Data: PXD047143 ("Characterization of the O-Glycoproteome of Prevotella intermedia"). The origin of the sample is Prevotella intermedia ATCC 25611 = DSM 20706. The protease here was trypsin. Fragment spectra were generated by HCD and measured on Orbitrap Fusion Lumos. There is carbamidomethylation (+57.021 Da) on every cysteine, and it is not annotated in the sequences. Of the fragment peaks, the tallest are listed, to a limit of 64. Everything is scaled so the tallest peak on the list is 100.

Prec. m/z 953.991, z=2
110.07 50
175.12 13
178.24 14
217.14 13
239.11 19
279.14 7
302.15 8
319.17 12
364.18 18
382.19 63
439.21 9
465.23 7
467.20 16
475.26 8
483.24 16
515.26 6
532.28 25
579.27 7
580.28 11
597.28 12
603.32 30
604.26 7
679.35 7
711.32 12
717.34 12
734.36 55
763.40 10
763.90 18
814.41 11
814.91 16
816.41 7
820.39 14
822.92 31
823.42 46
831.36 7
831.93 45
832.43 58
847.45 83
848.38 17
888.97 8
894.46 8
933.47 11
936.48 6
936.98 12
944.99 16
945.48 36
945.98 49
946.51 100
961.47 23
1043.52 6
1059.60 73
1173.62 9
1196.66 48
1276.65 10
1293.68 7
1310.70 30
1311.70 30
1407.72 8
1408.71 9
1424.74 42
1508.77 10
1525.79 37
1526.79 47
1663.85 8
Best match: MIHTNNHLVIMAGGVGSR
Estimated confidence: 99%
Lower-ranked matches: none close
PTMs: none
Stretches of unproven order: M1-I2, G14-V15
Fragment ions: imm H 110.07 | y1 175.12 | a2 217.14 | int. HT 239.11 | y3-NH3 302.15 | y3 319.17 | b3-H2O 364.18 | b3 382.19 | b4-H2O 465.23 | int. HTNN 467.20 | y5 475.26 | b4 483.24 | y6-NH3 515.26 | y6 532.28 | b5-H2O 579.27 | b5 597.28 | y7 603.32 | b12-H2O++ 679.35 | b6 711.32 | y8 734.36 | y15++ 763.40 | y15++ M+1 763.90 | b16-H2O++ 814.41 | b16-NH3++ 814.91 | a7 820.39 | y16-H2O++ 822.92 | b16++ 823.42 | b7-NH3 831.36 | y16++ 831.93 | y16++ M+1 832.43 | y9 847.45 | b7 848.38 | a8 933.47 | prec-H2O++ 944.99 | prec-NH3++ 945.48 | prec-NH3++ M+1 945.98 | y10 946.51 | b8 961.47 | b9-NH3 1043.52 | y11 1059.60 | b10 1173.62 | y12 1196.66 | y13-NH3 1293.68 | y13 1310.70 | y13 M+1 1311.70 | y14-NH3 1407.72 | y14 1424.74 | y15-NH3 1508.77 | y15 1525.79 | y15 M+1 1526.79